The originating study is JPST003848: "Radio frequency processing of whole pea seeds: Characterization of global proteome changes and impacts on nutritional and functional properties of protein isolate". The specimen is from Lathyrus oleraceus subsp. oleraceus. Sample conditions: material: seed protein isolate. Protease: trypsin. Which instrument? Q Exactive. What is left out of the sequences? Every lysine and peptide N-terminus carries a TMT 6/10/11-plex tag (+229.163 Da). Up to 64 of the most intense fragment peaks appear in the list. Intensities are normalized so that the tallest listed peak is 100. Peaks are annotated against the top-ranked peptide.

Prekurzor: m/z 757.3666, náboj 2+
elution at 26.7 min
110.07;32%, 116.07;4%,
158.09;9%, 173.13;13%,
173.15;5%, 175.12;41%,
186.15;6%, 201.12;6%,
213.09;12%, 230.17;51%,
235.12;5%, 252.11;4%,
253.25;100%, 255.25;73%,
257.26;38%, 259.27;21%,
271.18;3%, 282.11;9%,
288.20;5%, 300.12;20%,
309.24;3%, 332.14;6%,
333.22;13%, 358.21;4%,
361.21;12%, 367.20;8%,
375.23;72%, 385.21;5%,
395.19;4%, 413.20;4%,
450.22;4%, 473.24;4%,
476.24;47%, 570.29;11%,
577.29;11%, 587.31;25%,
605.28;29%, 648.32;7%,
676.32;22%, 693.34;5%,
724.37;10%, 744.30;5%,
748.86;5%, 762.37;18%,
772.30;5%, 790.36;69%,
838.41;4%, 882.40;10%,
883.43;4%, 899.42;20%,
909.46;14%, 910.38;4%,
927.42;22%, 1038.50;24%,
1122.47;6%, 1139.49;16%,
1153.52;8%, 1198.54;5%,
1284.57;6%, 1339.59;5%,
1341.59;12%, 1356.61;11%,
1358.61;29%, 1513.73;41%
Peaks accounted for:
375.23	y3
790.36	b5
230.17	cleaved tag
476.24	b2
175.12	y1
1513.73	precursor
110.07	imm. H
605.28	b3
587.31	y5
1038.50	y9
927.42	b6
676.32	b4
300.12	int. PDS
899.42	a6
762.37	a5
1139.49	b8
909.46	y8
173.13	int. SI-28
333.22	a1
361.21	b1
213.09	int. PD
577.29	a3
570.29	y5-17
724.37	y6
282.11	int. PDS-18
158.09	y1-17
1153.52	y10
648.32	a4
201.12	int. SI
1122.47	b8-17
288.20	y2
235.12	int. HP
748.86	precursor-17^2
473.24	y4-17
358.21	y3-17
413.20	int. PDSI
252.11	int. NH
910.38	b6-17
838.41	y7
271.18	y2-17
Possible sequences: {"MDEANHPDSIR": 0.99}
Calculated monoisotopic mass: 1512.7194 Da; Matched intensity: 66%; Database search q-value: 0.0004; From protein: Probable aquaporin TIP-type (KIW84_061473, A0A9D4W353); Position in protein: 11-21; Organism: Pisum sativum; Residues whose order the peaks leave open: P7-D8